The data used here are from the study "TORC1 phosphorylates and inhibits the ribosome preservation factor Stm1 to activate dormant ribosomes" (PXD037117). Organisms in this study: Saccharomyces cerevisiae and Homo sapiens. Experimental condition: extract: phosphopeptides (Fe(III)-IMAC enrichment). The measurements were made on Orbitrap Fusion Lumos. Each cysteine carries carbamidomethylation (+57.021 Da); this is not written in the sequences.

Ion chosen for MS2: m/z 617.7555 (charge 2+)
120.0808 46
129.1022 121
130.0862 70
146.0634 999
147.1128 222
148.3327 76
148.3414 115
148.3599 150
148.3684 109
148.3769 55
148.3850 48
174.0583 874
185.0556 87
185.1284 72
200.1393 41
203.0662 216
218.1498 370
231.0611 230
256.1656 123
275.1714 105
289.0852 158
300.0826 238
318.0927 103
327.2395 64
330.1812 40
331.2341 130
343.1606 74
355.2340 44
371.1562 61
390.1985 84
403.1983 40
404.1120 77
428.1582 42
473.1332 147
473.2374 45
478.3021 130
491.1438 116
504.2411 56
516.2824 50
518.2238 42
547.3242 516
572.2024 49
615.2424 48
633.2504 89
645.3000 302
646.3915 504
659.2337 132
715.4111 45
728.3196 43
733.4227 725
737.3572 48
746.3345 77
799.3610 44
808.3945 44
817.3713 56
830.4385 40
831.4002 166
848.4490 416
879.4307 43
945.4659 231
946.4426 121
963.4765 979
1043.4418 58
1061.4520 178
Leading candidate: (+42.01)-MDDSVS(+79.97)FIAK
Certainty: 99%
Alternatives: none in contention
Chemical formula: C50H80N11O21PS; Theoretical neutral mass: 1233.4989 Da; Mass error: -2.0 ppm; Intensity explained: 79%; Observed mass: 1233.496 Da; Residues whose order the peaks leave open: none
Annotated peaks:
- Imm-F, 120.0808
- y1-H2O, 129.1022
- y1-NH3, 130.0862
- a1, 146.0634
- y1, 147.1128
- b1, 174.0583
- int. DS-H2O, 185.0556
- int. IA, 185.1284
- y2-H2O, 200.1393
- int. DS, 203.0662
- y2, 218.1498
- int. DD, 231.0611
- b2, 289.0852
- int. DDS-H2O, 300.0826
- int. DDS, 318.0927
- y3, 331.2341
- b3, 404.1120
- int. S(+79.97)FI, 428.1582
- b4-H2O, 473.1332
- y4, 478.3021
- b4, 491.1438
- y5-H3PO4, 547.3242
- b5-H2O, 572.2024
- y5, 645.3000
- y6-H3PO4, 646.3915
- b6-H3PO4, 659.2337
- y7-H3PO4, 733.4227
- y7, 831.4002
- y8-H3PO4, 848.4490
- y9-H3PO4, 963.4765
- y9-H2O, 1043.4418
- y9, 1061.4520